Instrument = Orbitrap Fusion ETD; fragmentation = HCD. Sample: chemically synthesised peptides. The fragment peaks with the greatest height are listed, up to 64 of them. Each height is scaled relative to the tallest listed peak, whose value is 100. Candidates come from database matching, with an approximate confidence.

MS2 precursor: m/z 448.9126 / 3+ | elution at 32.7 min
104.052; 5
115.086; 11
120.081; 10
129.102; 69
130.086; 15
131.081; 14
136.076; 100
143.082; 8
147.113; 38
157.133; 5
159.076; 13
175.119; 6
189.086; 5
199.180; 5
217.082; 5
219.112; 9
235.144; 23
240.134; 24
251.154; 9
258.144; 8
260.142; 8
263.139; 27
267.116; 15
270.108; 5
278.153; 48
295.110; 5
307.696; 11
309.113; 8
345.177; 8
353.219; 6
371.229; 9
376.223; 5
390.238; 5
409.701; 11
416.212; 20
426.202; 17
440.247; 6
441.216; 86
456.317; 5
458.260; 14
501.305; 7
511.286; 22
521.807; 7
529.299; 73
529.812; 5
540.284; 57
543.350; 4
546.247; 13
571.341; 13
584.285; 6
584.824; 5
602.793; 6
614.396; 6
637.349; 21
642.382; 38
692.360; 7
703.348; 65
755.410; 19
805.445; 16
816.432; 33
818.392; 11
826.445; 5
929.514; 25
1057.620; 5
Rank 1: ASEKIIYVYMK (confident)
Molecular formula: C63H101N13O17S; Matched intensity: 83%; Bonds covered: 10 of 10; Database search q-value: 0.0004; Order not fixed by the main ion series: none
Interpreted peaks: y(1) = 147.113, y(2) = 278.153, y(3) = 441.216, y(4) = 540.284, y(5) = 703.348, y(6) = 816.432, y(7) = 929.514, y(8) = 1057.620, y(10)^2 = 637.349, b(2) = 159.076, b(4) = 416.212, b(5) = 529.299, b(6) = 642.382, b(7) = 805.445, y(1)-18 = 129.102, y(1)-17 = 130.086, y(2)-18 = 260.142, y(9)-18^2 = 584.824, b(3)-18 = 270.108, b(5)-18 = 511.286, a(2) = 131.081, a(5) = 501.305, a(6) = 614.396, SE-28 internal = 189.086, SE internal = 217.082, YV-28 internal = 235.144, EK-18 internal = 240.134, EK internal = 258.144, YV internal = 263.139, YM-28 internal = 267.116, YM internal = 295.110, SEK internal = 345.177, EKI-18 internal = 353.219, EKI internal = 371.229, IYV internal = 376.223, IIY internal = 390.238, YVY internal = 426.202, SEKI internal = 458.260, imm. M = 104.052, imm. Y = 136.076